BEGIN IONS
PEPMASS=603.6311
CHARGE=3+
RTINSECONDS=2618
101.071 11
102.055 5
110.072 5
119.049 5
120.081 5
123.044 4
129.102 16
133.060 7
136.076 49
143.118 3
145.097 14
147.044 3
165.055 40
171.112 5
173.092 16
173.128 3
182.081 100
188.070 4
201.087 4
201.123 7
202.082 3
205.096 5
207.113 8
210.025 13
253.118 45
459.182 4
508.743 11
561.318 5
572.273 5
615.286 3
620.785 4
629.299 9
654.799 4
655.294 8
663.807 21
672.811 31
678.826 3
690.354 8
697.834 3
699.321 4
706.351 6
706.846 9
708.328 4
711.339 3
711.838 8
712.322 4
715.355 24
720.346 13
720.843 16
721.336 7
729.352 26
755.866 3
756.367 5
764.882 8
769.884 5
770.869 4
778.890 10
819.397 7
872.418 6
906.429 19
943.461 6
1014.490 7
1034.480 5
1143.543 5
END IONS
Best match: ATGNDRKEAAENSLVAY
Assignment confidence: 0.99
Modifications: none; Monoisotopic mass: 1807.8701 Da; Share of listed intensity explained: 60%; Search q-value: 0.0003; Source protein: 14-3-3 protein epsilon (YWHAE, P62258); Organism: Homo sapiens; Measured neutral mass: 1807.871 Da; Stretches of unproven order: A1-T2, G3-D5, K7-E8
Peak identities: y1 at 182.08, Y immonium at 136.08, y2 at 253.12, b13^2 at 672.81, b14^2 at 729.35, b13-18^2 at 663.81, b14-17^2 at 720.84, b2 at 173.09, a2 at 145.10, b14-18^2 at 720.35, b15^2 at 778.89, b12^2 at 629.30, b10 at 1014.49, internal SL at 201.12, b8 at 872.42, b9 at 943.46, b11^2 at 572.27, b11 at 1143.54, internal VA at 171.11, E immonium at 102.06, b15-18^2 at 769.88, b12-17^2 at 620.79, internal EA at 201.09, b5 at 459.18, internal SL-28 at 173.13, internal VA-28 at 143.12, b6 at 615.29, internal NS at 202.08

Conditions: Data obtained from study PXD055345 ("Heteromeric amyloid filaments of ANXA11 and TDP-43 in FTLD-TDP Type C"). Origin (species): Homo sapiens. Sample details: material: prefrontal cortex, sarkosyl-insoluble filament extract; clinical group: FTLD-TDP type C; extract: sarkosyl-insoluble, chymotrypsin digest; fraction: 1. The protein sample was treated with chymotrypsin for digestion. Fragmentation was carried out by HCD, with Q Exactive Plus as the instrument.